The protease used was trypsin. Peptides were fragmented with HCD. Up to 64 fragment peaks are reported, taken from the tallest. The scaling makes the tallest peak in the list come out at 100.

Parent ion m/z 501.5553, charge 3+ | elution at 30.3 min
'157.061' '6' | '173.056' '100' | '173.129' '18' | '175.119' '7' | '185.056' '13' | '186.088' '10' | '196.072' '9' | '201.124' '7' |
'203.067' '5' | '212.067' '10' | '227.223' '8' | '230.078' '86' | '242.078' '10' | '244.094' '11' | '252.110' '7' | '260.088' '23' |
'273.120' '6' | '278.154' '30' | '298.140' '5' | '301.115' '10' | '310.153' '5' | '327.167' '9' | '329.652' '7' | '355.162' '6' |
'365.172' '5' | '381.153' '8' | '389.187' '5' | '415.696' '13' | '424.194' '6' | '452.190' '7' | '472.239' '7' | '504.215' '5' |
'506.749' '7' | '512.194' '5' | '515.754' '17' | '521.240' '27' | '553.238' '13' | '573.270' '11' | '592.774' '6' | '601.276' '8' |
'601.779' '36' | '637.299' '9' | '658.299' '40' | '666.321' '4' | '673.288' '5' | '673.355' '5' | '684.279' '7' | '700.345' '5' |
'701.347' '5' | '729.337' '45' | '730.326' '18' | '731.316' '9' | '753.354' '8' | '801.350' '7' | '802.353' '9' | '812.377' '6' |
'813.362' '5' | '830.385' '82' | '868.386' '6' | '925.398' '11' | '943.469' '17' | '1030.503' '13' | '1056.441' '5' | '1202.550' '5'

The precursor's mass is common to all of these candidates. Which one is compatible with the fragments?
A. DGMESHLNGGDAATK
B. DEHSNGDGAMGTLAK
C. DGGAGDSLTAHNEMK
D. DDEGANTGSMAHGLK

Answer: C
Series b and y, matched ions: 2 for A, 0 for B, 19 for C and 0 for D.

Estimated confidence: 99%
Annotation: 278.154 (y2) | 521.240 (y4) | 658.299 (y5) | 329.652 (y5++) | 729.337 (y6) | 365.172 (y6++) | 830.385 (y7) | 415.696 (y7++) | 943.469 (y8) | 472.239 (y8++) | 1030.503 (y9) | 515.754 (y9++) | 573.270 (y10++) | 1202.550 (y11) | 601.779 (y11++) | 637.299 (y12++) | 173.056 (b2) | 230.078 (b3) | 301.115 (b4) | 389.187 (y3-H2O) | 504.215 (y4-NH3) | 812.377 (y7-H2O) | 813.362 (y7-NH3) | 506.749 (y9-H2O++) | 592.774 (y11-H2O++) | 212.067 (b3-H2O) | 273.120 (a4) | 173.129 (int(SL-CO)) | 185.056 (int(DS-H2O)) | 186.088 (int(GGA)) | 201.124 (int(SL)) | 203.067 (int(DS)) | 242.078 (int(GDS-H2O)) | 244.094 (int(NE)) | 252.110 (int(HN)) | 260.088 (int(GDS)) | 310.153 (int(TAH)) | 381.153 (int(HNE)) | 424.194 (int(TAHN)) | 452.190 (int(AHNE)) | 512.194 (int(HNEM))